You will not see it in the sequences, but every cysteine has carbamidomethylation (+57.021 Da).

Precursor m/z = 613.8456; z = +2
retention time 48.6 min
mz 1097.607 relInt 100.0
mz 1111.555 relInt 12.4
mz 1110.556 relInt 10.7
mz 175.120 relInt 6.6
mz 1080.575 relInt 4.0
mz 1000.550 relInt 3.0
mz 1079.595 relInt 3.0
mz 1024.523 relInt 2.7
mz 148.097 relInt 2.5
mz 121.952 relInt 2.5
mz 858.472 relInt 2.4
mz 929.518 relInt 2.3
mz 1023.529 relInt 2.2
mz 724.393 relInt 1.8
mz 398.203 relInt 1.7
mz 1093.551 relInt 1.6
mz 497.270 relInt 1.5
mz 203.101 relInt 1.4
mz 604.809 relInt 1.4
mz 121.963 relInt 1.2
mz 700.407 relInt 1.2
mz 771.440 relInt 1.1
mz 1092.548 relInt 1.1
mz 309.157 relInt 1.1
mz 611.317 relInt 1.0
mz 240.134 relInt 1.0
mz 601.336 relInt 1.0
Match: [Dimethyl]-TPAASAVNLAGAR
Reliability: 90%
Modifications: dimethylation on the N-terminus | Chemical formula: C52H91N17O17 | Error: -1.0 ppm | Explained intensity: 75% | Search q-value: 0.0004 | Protein: Serine/arginine repetitive matrix protein 2 (Srrm2, Q8BTI8) | Observed mass: 1225.677 Da
Interpreted peaks:
m/z 1097.607: y12
m/z 175.120: y1
m/z 1080.575: y12-NH3
m/z 1000.550: y11
m/z 1079.595: y12-H2O
m/z 858.472: y9
m/z 929.518: y10
m/z 398.203: internal-PAASA
m/z 497.270: internal-PAASAV
m/z 700.407: y7
m/z 771.440: y8
m/z 240.134: internal-PAA
m/z 601.336: y6

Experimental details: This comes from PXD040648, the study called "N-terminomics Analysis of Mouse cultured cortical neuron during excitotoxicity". The sample comes from Mus musculus. Experimental condition: strain: C57BL/6; material: primary cortical neurons (embryonic, 7 days in vitro); medium: neurobasal medium with B27; extract: N-terminal peptide enrichment (TAILS); fraction: fraction 1. Peptides were produced with trypsin as the protease. Acquired on LTQ Orbitrap with HCD.